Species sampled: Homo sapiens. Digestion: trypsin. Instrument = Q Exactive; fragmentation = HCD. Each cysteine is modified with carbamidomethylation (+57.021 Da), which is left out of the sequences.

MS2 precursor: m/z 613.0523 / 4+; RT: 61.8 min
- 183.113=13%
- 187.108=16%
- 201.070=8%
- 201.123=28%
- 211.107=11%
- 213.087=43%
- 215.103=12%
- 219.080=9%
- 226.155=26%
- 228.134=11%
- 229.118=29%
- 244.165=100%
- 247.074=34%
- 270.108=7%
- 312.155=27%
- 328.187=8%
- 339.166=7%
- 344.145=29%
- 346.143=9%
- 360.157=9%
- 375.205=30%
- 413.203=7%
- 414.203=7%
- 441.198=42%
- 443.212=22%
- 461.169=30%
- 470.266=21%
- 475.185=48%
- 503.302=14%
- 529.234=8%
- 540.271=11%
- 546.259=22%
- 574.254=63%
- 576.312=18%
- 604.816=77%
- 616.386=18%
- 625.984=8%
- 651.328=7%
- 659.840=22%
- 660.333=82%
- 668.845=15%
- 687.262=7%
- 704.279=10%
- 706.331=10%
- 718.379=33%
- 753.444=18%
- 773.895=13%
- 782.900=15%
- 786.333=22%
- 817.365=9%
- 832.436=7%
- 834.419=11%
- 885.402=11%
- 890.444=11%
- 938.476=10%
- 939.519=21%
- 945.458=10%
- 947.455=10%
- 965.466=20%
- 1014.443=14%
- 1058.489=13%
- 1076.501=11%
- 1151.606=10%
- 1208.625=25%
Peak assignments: 244.17 y2+ +PK, 375.21 y3+ +M, 503.30 y4+ +K, 616.39 y5+ +L, 753.44 y6+ +H, 939.52 y7+ +W, 470.27 y7++, 1151.61 y9+ +PD, 1208.63 y10+ +G, 604.82 y10++, 668.85 y11++ +Q, 718.38 y12++ +V, 782.90 y13++ +E, 832.44 y14++ +V, 938.48 y16++ +PD, 625.98 y16+++, 247.07 b2+ +MD, 360.16 b3+ +I, 475.19 b4+ +D, 574.25 b5+ +V, 786.33 b7+ +PD, 885.40 b8+ +V, 1014.44 b9+ +E, 226.16 y2-H2O+, 659.84 y11-H2O++, 660.33 y11-NH3++, 773.90 y13-H2O++, 219.08 a2+, 546.26 a5+, 187.11 int(DV-CO), 201.12 int(DI-CO), 213.09 int(PD), 215.10 int(DV), 228.13 int(VQ), 229.12 int(DI), 270.11 int(GPD), 312.16 int(DVP), 328.19 int(IDV), 344.15 int(DID), 441.20 int(PDVE), 443.21 int(DIDV)
Interpretation: MDIDVPDVEVQGPDWHLKMPK, probability 0.99
Formula: C109H169N27O33S2; Calculated mass: 2448.1818 Da; Precursor error: -0.7 ppm; Matched intensity: 81%; Bonds covered: 16 of 20; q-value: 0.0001; Source protein: Neuroblast differentiation-associated protein AHNAK (AHNAK, Q09666); Neutral mass: 2448.180 Da